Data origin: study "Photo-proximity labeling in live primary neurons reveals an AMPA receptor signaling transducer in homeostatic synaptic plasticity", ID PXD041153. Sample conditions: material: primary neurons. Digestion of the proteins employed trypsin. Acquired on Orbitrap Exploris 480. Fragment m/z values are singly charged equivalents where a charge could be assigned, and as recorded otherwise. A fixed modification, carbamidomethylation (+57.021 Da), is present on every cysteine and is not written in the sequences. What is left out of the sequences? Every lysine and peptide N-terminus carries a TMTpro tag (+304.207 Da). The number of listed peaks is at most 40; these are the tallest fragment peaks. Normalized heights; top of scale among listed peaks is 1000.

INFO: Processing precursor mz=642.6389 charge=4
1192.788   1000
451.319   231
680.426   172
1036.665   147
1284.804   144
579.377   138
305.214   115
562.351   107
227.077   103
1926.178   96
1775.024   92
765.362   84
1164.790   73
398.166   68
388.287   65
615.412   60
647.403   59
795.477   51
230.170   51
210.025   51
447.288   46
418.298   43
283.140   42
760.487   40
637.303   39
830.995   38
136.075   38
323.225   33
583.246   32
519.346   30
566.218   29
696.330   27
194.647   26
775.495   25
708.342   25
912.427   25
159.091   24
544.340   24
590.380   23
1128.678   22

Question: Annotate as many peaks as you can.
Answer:
| m/z | ion |
|---|---|
| 451.319 | y1 |
| 579.377 | y2 |
| 680.426 | y3 |
| 418.298 | b1 |
| 519.346 | b2 |
| 590.380 | b3 |
| 647.403 | b4 |
| 760.487 | b5 |
| 1192.788 | b6 |
| 795.477 | b10 2+ |
| 830.995 | b11 2+ |
| 1775.024 | b12 |
| 562.351 | y2-NH3 |
| 775.495 | y4-H2O |
| 1164.790 | a6 |
| 283.140 | int. PGQ |
| 398.166 | int. PGQD |
| 583.246 | int. PGQDAN |
| 305.214 | intact tag |

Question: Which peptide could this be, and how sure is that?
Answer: {"LTAGLKPGQDANLTQK": 0.99}

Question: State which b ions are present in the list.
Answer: b1, b2, b3, b4, b5, b6, b10, b11 and b12.

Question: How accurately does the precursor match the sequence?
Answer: Taking 642.6389 as the calculated m/z, the error equals 0.0 ppm.